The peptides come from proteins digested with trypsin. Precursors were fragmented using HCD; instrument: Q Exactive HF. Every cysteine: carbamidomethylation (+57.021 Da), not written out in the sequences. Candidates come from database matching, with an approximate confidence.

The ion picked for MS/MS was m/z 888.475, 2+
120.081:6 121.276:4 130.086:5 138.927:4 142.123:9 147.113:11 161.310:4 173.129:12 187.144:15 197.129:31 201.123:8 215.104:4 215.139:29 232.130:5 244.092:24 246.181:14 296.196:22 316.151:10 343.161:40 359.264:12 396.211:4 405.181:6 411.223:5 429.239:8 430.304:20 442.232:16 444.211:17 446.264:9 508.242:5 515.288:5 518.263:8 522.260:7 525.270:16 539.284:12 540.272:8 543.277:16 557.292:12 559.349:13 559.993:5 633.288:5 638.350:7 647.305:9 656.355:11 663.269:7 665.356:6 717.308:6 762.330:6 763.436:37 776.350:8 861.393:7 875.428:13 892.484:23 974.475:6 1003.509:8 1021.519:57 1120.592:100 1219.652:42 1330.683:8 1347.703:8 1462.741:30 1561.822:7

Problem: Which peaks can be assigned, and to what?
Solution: 147.113 -> y1; 246.181 -> y2; 359.264 -> y3; 430.304 -> y4; 559.349 -> y5; 763.436 -> y7; 892.484 -> y8; 1021.519 -> y9; 1120.592 -> y10; 1219.652 -> y11; 1347.703 -> y12; 1462.741 -> y13; 1561.822 -> y14; 215.139 -> b2; 429.239 -> b4; 557.292 -> b5; 656.355 -> b6; 130.086 -> y1-NH3; 1003.509 -> y9-H2O; 1330.683 -> y12-NH3; 665.356 -> y12-H2O(2+); 197.129 -> b2-H2O; 296.196 -> b3-H2O; 411.223 -> b4-H2O; 539.284 -> b5-H2O; 540.272 -> b5-NH3; 638.350 -> b6-H2O; 187.144 -> a2; 173.129 -> int TV-CO; 201.123 -> int TV; 215.104 -> int VD; 244.092 -> int DQ; 316.151 -> int TVD; 343.161 -> int VDQ; 442.232 -> int VDQV; 444.211 -> int TVDQ; 120.081 -> immonium F

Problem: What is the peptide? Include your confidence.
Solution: ITVDQVVEEGFEALVK [firm]

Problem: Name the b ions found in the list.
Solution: b2, b4, b5 and b6.

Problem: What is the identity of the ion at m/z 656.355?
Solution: That's b6 at m/z 656.355, in other words the first 6 residues (ITVDQV), charge 1+.